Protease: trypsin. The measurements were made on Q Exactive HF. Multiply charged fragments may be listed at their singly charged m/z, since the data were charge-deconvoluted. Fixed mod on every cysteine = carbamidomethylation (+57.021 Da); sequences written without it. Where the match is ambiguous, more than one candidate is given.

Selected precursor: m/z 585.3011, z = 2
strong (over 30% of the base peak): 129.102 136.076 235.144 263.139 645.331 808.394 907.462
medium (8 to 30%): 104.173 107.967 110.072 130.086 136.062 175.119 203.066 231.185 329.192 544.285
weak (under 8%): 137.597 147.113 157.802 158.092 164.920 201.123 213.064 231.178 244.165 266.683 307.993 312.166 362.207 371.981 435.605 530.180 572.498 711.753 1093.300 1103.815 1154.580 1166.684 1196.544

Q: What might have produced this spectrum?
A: VYVYTSQPGR
Match confidence: near certain

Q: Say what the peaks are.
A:
  136.076 imm. Y
  263.139 b2
  235.144 a2
  808.394 y7
  907.462 y8
  645.331 y6
  544.285 y5
  175.119 y1
  329.192 y3
  312.166 y3-17
  158.092 y1-17
  362.207 b3

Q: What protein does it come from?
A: Protein moonraker (Kiaa0753, Q6A000), residues 165 to 174; number of other genes with the same peptide: 2.

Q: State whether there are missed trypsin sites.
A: No missed cleavages.

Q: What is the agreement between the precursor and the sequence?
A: 0.0 ppm, based on a calculated m/z of 585.3011.

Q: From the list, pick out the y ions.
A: y1, y3, y5, y6, y7 and y8.